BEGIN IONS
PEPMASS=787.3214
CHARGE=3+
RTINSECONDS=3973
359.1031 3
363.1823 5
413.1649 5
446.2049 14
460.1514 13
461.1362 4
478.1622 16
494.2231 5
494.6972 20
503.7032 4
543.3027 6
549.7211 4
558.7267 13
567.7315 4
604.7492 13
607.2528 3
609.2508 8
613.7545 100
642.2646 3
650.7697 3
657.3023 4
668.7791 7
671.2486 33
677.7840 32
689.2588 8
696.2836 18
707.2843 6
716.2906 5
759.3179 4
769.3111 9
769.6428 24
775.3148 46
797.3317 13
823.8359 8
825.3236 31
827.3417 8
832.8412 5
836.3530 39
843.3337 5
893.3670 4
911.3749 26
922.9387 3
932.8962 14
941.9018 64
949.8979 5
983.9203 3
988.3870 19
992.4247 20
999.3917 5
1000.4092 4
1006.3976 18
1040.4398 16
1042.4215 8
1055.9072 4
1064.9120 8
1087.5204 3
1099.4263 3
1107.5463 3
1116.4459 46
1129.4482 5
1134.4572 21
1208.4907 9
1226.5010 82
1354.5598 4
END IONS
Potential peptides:
1. [+27.9949]-NSM[+15.9949]TPNPGYQPSMNTSDMMGR	uncertain
2. NS[+27.9949]M[+15.9949]TPNPGYQPSMNTSDMMGR	outside chance
Measured neutral mass: 2358.942 Da
Explained peaks, taking the likeliest candidate:
613.7545  y11++
1226.5010  y11
941.9018  y17++
1116.4459  b10-H2O
836.3530  y15++
671.2486  b6-H2O
677.7840  y12++
825.3236  b8-H2O
911.3749  y8
1134.4572  b10
992.4247  y18++
988.3870  b9-H2O
1006.3976  b9
696.2836  y6
478.1622  b4
446.2049  internal-PGYQ
932.8962  y17-H2O++
460.1514  b4-H2O
604.7492  y11-H2O++
797.3317  y7
1208.4907  y11-H2O
609.2508  y5
827.3417  y15-H2O++
1042.4215  y9
689.2588  b6
668.7791  y12-H2O++
1129.4482  y10
494.2231  y4
363.1823  y3
843.3337  b8
1354.5598  y12
893.3670  y16++
657.3023  internal-PNPGYQ
461.1362  b4-NH3
759.3179  y13++
983.9203  y18-NH3++
359.1031  b3-H2O

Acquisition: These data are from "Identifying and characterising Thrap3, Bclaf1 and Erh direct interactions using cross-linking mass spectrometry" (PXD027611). The origin of the sample is Mus musculus. Sample details: strain: mouse embryonic stem cells; material: nuclear extract; treatment: DSSO cross-linking; extract: anti-ARID1A immunoprecipitation, high-pH reversed-phase fractionated. Digestion was done with trypsin. Instrument: Orbitrap Fusion Lumos, CID.